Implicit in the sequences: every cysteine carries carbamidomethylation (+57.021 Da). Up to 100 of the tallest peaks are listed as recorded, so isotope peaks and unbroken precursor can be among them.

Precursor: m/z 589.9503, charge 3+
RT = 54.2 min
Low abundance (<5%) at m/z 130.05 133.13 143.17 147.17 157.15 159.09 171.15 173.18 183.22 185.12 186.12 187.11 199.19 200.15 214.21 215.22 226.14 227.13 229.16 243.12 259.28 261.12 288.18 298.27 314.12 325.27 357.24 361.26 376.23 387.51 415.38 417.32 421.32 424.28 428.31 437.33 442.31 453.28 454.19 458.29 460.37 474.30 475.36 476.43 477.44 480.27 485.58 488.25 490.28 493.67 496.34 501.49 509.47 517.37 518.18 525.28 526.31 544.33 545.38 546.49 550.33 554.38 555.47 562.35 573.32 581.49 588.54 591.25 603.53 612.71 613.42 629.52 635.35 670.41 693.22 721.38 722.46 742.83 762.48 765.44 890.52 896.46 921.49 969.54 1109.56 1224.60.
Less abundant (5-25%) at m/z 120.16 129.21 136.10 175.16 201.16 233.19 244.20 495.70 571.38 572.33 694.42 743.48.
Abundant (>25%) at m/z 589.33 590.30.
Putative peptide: LGLPYDTSSIMHYDR
Match confidence: confident
Elemental formula: C78H118N20O25S; Calculated monoisotopic mass: 1766.8298 Da; Error: -0.4 ppm; Bonds covered: 9 of 14; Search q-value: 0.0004; Protein: Metalloendopeptidase (A0A913XDV4); Position in protein: 117-131; Protein's organism: Exaiptasia diaphana; Measured neutral mass: 1766.829 Da; Order not shown by the fragments: L1-G2, T7-S8, S9-I10, M11-H12, Y13-D14
Fragment annotation: 175.16 (y1), 453.28 (y3), 721.38 (y5), 921.49 (y7), 1109.56 (y9), 555.47 (y9++), 1224.60 (y10), 612.71 (y10++), 694.42 (y11++), 742.83 (y12++), 171.15 (b2), 544.33 (b5), 424.28 (b8++), 157.15 (y1-H2O), 143.17 (a2), 136.10 (imm Y), 722.46 (y5 M+1)

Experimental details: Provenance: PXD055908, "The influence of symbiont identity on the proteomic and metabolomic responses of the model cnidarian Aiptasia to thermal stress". The origin of the sample is Exaiptasia diaphana. Experimental condition: material: host tissue fraction (symbionts removed). Digested with trypsin. Spectra were recorded on Orbitrap Fusion Lumos using HCD fragmentation. The fragment scans are low resolution (about ±0.5 m/z).